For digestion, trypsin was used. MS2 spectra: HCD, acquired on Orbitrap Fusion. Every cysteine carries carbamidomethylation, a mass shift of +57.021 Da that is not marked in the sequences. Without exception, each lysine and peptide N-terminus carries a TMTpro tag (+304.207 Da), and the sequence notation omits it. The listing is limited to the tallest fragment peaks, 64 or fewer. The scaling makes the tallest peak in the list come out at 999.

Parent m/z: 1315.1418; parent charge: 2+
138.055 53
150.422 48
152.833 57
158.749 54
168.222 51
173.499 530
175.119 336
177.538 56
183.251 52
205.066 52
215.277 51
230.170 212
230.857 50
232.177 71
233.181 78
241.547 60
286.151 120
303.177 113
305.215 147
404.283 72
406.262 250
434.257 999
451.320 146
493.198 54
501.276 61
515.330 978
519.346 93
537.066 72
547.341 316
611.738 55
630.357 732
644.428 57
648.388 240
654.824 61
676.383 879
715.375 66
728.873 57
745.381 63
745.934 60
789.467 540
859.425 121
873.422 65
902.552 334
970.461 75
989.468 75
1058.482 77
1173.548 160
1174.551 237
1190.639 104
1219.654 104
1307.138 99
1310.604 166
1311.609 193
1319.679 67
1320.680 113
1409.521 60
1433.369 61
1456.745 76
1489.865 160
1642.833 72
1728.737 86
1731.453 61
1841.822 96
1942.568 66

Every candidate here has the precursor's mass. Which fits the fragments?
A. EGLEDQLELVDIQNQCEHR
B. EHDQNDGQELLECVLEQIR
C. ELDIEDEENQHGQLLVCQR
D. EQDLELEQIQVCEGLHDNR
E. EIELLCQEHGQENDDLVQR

Answer E: EIELLCQEHGQENDDLVQR. b and y ions matched in the spectrum: 2 for A, 2 for B, 5 for C, 2 for D and 17 for E.

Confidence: very strong, 99%
Assignments: b(1) 434.257, y(4) 515.330, b(3) 676.383, y(5) 630.357, b(4) 789.467, y(1) 175.119, b(5) 902.552, b(2) 547.341, a(1) 406.262, a(3) 648.388, y(11) iso1 1311.609, y(11) 1310.604, y(10) 1173.548, whole tag 305.215, y(7) 859.425, y(2)-NH3 286.151, y(2) 303.177, b(7) 1190.639, a(2) 519.346, b(9) 1456.745, y(8)-H2O 970.461, b(8) 1319.679, y(6) 745.381, b(9)²⁺ 728.873